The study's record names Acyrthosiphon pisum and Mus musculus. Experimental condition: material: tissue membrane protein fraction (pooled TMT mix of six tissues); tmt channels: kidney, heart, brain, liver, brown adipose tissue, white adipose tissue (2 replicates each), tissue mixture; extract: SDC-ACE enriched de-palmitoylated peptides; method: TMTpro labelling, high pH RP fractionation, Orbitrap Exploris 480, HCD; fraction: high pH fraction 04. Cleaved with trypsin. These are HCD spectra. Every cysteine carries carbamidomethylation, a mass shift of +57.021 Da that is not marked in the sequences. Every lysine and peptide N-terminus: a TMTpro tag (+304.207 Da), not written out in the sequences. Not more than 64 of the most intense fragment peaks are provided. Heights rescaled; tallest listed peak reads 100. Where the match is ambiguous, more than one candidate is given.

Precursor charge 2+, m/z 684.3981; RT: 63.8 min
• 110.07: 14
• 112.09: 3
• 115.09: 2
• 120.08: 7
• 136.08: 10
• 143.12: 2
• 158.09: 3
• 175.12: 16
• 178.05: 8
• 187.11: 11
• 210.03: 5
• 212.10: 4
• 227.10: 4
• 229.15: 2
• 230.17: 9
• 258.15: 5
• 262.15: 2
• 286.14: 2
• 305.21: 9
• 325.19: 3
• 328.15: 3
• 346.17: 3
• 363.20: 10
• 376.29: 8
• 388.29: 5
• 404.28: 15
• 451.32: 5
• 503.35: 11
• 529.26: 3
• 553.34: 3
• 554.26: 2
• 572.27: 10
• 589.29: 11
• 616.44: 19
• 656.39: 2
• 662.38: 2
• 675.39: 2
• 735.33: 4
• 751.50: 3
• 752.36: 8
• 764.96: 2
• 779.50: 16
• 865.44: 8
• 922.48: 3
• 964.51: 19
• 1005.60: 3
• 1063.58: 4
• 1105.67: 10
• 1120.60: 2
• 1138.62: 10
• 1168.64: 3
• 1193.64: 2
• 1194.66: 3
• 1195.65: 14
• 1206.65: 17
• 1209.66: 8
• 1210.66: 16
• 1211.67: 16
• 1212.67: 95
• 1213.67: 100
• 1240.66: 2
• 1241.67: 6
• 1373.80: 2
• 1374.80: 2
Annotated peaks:
mz,ion
964.51,y(8)
616.44,b(3)
175.12,y(1)
779.50,b(4)
404.28,b(1)
503.35,b(2)
589.29,y(5)
136.08,Y immonium
363.20,y(3)
572.27,y(5)-NH3
305.21,whole tag
376.29,a(1)
865.44,y(7)
752.36,y(6)
735.33,y(6)-NH3
158.09,y(1)-NH3
751.50,a(4)
112.09,R-NH3 immonium
346.17,y(3)-NH3
328.15,internal PET
1005.60,b(6)
675.39,prec-H2O(2+)
262.15,y(2)
ID: VVLYPETSR
Estimated confidence: confident, 99%
Modified residues: only the fixed ones; Molecular formula: C56[13C]7H103N13[15N]2O18; Theoretical neutral mass: 1366.7781 Da; Matched intensity: 32%; Observed mass: 1366.782 Da; Order taken from the database: P5-E6